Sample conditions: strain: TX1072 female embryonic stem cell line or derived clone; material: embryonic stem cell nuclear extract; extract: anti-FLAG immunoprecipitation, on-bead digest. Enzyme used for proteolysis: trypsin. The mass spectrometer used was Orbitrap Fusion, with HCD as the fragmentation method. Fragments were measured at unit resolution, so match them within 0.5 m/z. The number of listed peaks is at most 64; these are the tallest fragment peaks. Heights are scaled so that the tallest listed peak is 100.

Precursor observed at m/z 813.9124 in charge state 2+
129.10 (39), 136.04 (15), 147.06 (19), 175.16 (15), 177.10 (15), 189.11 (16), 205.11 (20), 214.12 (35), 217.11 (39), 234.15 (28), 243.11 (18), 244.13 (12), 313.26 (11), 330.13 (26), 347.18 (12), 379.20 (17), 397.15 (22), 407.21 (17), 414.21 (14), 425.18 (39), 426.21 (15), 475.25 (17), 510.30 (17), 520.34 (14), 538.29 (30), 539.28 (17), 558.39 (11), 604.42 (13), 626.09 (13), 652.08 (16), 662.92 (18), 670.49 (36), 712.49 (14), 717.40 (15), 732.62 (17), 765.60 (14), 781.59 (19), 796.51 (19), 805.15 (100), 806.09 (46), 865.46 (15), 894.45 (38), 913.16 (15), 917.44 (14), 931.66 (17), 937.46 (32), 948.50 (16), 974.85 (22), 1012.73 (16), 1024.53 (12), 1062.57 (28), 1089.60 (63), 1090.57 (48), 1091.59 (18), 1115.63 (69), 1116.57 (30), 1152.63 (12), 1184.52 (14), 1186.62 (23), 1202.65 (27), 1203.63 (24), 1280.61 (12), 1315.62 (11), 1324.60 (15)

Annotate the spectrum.
147.06 -> y1+, 234.15 -> y2+, 347.18 -> y3+, 475.25 -> y4+, 604.42 -> y5+, 717.40 -> y6+, 1089.60 -> y9+, 1202.65 -> y10+, 670.49 -> y11++, 217.11 -> b2+, 425.18 -> b4+, 538.29 -> b5+, 1152.63 -> b10+, 1280.61 -> b11+, 129.10 -> y1-H2O+, 407.21 -> b4-H2O+, 520.34 -> b5-H2O+, 189.11 -> a2+, 397.15 -> a4+, 510.30 -> a5+, 805.15 -> precursor-H2O++, 426.21 -> b4+ M+1, 1090.57 -> y9+ M+1, 1203.63 -> y10+ M+1

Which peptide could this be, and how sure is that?
#1 ESAHLGWELEQLSK [near certain, 99%]

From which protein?
Protein Daple (Ccdc88c, Q6VGS5), residues 428 to 441.

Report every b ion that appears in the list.
b2, b4, b5, b10 and b11.